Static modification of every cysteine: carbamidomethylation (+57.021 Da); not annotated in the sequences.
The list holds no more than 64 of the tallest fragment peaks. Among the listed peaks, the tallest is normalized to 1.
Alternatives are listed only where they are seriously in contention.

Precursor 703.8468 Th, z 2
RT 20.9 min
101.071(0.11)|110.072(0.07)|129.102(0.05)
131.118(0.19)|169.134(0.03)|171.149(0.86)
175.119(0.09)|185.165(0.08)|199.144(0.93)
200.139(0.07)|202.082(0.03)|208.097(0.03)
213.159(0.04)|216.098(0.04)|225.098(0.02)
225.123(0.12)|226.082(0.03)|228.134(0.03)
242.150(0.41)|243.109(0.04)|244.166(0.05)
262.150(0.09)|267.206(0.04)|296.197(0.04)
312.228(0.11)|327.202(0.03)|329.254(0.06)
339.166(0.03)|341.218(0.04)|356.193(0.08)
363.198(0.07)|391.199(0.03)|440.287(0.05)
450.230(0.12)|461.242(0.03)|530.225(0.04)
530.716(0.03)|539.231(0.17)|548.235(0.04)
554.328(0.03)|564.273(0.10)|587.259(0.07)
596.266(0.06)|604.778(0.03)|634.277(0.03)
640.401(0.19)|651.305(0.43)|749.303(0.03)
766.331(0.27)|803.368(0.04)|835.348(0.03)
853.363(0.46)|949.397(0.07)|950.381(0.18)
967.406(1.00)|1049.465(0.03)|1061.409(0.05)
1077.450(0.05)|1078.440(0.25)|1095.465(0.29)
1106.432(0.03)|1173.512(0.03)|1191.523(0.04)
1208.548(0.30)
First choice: VVLQNSDSNSTSR
Certainty: very high
Could also be: none
Modifications: none
Formula: C55H95N19O24
Calculated monoisotopic mass: 1405.6797 Da
Mass error: -0.5 ppm
Explained intensity: 83%
Backbone bonds with an ion: 11 of 12
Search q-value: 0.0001
Source protein: Plakophilin 3b (LOC115579851, A0A671UC39)
Location: 592-604
Organism: Sparus aurata
Precursor neutral mass: 1405.679 Da
Residues whose order the peaks leave open: none
Marked peaks:
- y1+, 175.119
- y2+, 262.150
- y3+, 363.198
- y4+, 450.230
- y5+, 564.273
- y6+, 651.305
- y7+, 766.331
- y8+, 853.363
- y9+, 967.406
- y10+, 1095.465
- y10++, 548.235
- y11+, 1208.548
- y11++, 604.778
- b2+, 199.144
- b3+, 312.228
- b4+, 440.287
- b5+, 554.328
- y6-NH3+, 634.277
- y7-NH3+, 749.303
- y8-H2O+, 835.348
- y9-H2O+, 949.397
- y9-NH3+, 950.381
- y10-H2O+, 1077.450
- y10-NH3+, 1078.440
- y10-H2O++, 539.231
- y11-NH3+, 1191.523
- y11-NH3++, 596.266
- a2+, 171.149
- int. VL-CO, 185.165
- int. NS, 202.082
- int. VL, 213.159
- int. LQ, 242.150
- int. QN, 243.109
- int. VLQ, 341.218
- int. LQN, 356.193
- imm(Q), 101.071

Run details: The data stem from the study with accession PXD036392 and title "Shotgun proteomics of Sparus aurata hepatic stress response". The sample was prepared from Sparus aurata. Experimental condition: material: liver; trial: net handling; time: 45 days. Proteolysis: trypsin. The experiment used Q Exactive as its mass spectrometer.